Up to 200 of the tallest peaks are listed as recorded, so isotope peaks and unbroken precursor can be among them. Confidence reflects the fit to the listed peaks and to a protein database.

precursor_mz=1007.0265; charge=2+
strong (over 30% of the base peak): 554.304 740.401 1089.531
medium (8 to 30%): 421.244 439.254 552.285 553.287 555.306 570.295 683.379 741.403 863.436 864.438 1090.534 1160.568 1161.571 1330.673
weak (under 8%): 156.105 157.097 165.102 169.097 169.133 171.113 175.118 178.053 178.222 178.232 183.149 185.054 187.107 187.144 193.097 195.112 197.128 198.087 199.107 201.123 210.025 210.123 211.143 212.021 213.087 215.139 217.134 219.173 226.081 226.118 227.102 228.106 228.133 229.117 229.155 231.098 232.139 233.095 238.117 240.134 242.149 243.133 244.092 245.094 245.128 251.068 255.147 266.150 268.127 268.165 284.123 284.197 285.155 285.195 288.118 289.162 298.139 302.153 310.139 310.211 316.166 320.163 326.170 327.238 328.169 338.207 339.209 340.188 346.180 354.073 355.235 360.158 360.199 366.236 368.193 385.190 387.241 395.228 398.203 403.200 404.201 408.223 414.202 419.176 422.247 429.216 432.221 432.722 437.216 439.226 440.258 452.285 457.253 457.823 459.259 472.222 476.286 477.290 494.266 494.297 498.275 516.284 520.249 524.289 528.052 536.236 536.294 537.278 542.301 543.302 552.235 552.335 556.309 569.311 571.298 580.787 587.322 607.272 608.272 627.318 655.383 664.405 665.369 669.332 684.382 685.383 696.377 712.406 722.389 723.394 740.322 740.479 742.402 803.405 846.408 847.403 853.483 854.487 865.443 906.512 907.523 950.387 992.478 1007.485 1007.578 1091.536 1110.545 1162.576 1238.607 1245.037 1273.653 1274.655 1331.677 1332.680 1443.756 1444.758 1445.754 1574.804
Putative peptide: (-17.03)-QLITMLGLAPEPPDPPAGGR - firm
PTMs: cyclisation to pyroglutamate on the N-terminus
Molecular formula: C90H145N23O27S
Precursor mass error: -0.8 ppm
Intensity explained: 88%
Cleavages seen: 16 of 19
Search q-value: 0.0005
Measured neutral mass: 2012.038 Da
Order not shown by the fragments: Q1-I3
Fragment assignments:
y6: 554.304
y11: 1089.531
b7: 740.401
b5-H2O: 552.285
b4-H2O: 421.244
y9: 863.436
y6 isotope: 555.306
y11 isotope: 1090.534
b4: 439.254
b5: 570.295
y12: 1160.568
b6: 683.379
b7 isotope: 741.403
y9 isotope: 864.438
y12 isotope: 1161.571
y14: 1330.673
b5-H2O isotope: 553.287
y14 isotope: 1331.677
b4-H2O isotope: 422.247
y11 2nd isotope: 1091.536
b4 isotope: 440.258
b5 isotope: 571.298
b6 isotope: 684.382
int(TMLG): 403.200
b8: 853.483
int(PPD): 310.139
y6-NH3: 537.278
b3: 338.207
y13: 1273.653
y6 2nd isotope: 556.309
y15 2+: 722.389
b7 2nd isotope: 742.402
y15: 1443.756
b8 isotope: 854.487
y14 2nd isotope: 1332.680
y3: 289.162
y12 2nd isotope: 1162.576
a7: 712.406
y15 isotope: 1444.758
a2: 197.128
int(PEPPD): 536.236
a5: 542.301
int(MLG): 302.153
y9-NH3: 846.408
y10: 992.478
y9 2nd isotope: 865.443
y13 isotope: 1274.655
int(PE): 227.102
b6 2nd isotope: 685.383
b6-H2O: 665.369
y1: 175.118
int(TM): 233.095
int(ITM): 346.180
int(GLA): 242.149
int(IT): 215.139
int(LGL): 284.197
int(LGLA): 355.235
a3: 310.211
y2: 232.139
y5: 457.253
int(IT-CO): 187.144
y16: 1574.804
int(AP): 169.097
y15 2nd isotope: 1445.754
int(PPA): 266.150
int(APE): 298.139
y7: 669.332
a6: 655.383
b9-H2O: 906.512
int(PE-CO): 199.107
a5 isotope: 543.302
y12 2+: 580.787
b3 isotope: 339.209
int(ITM-H2O): 328.169
int(LG): 171.113
b9-H2O isotope: 907.523
int(PAG): 226.118
int(TMLG) isotope: 404.201
int(PP): 195.112
int(PD): 213.087
int(PE) isotope: 228.106
y4: 360.199

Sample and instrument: Sampled organism(s): Magallana hongkongensis. Recorded for this sample: material: larval shell; time: larva. Proteins were digested with trypsin. The fragmentation method was HCD, and the measurements were made on Orbitrap Fusion Lumos.